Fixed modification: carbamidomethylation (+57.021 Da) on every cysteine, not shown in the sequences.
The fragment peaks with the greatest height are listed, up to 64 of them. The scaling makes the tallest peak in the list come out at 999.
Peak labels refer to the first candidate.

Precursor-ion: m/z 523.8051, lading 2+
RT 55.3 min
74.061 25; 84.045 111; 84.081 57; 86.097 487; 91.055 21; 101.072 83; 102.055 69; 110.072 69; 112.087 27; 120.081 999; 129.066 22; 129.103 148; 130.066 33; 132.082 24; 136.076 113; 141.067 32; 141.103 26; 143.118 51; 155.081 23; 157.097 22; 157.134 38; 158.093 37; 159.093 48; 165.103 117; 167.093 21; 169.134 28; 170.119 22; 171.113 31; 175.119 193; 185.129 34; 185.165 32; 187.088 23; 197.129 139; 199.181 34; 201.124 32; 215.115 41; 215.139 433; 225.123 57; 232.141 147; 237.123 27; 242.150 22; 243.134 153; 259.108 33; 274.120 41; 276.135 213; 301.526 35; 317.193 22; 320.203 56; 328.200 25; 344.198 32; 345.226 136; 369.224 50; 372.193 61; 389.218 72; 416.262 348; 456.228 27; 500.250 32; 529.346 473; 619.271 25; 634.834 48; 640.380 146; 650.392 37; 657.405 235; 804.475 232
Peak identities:
120.081: imm. F
86.097: imm. L/I
529.346: y5
215.139: a2
416.262: y4
657.405: y6
804.475: y7
276.135: internal FQ
175.119: y1
243.134: b2
232.141: y2
640.380: y6-NH3
345.226: y3
84.045: imm. E-H2O
101.072: imm. Q
389.218: internal LFQ
102.055: a1
372.193: b3-H2O
225.123: b2-H2O
143.118: internal LG-CO
215.115: y2-NH3
157.134: internal LA-CO
158.093: y1-NH3
185.129: internal LA
500.250: b4-H2O
171.113: internal LG
112.087: imm. R-NH3
328.200: y3-NH3
242.150: internal QL
Leading candidate: ELFQLALGR (99%)
Modified residues: none
Chemical formula: C48H79N13O13
Neutral mass: 1045.596 Da

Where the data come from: The sample was taken from Streptomyces peucetius subsp. caesius. enzyme=trypsin. The instrument in this experiment was Q Exactive HF; ions were fragmented by HCD.